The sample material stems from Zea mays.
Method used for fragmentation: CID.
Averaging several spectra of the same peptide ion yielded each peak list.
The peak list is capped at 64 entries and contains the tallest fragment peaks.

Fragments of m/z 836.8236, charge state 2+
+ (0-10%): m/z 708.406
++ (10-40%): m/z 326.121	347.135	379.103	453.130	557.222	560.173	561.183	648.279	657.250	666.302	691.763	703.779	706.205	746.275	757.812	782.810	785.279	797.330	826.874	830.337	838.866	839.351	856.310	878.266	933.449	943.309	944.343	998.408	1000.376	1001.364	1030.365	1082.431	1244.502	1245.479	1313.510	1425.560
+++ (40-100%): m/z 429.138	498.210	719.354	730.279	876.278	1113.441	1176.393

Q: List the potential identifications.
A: SC(+57.02)VEDGHASGIMC(+57.02)SY (near certain)

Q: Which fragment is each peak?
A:
b11 1113.441
y3 429.138
y6 730.279
y4 560.173
b12 1244.502
b7 785.279
b3 347.135
b8 856.310
y10 1082.431
b10 1000.376
b14++ 746.275
int. MC(+57.02)S 379.103
y13 1425.560
b11++ 557.222
b10 isotope 1001.364

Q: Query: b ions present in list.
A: b3, b7, b8, b10, b11, b12 and b14.

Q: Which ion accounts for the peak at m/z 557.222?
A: It is b11++ at m/z 557.222: the first 11 residues (SCVEDGHASGI), charge 2+.

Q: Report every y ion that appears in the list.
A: y3, y4, y6, y10 and y13.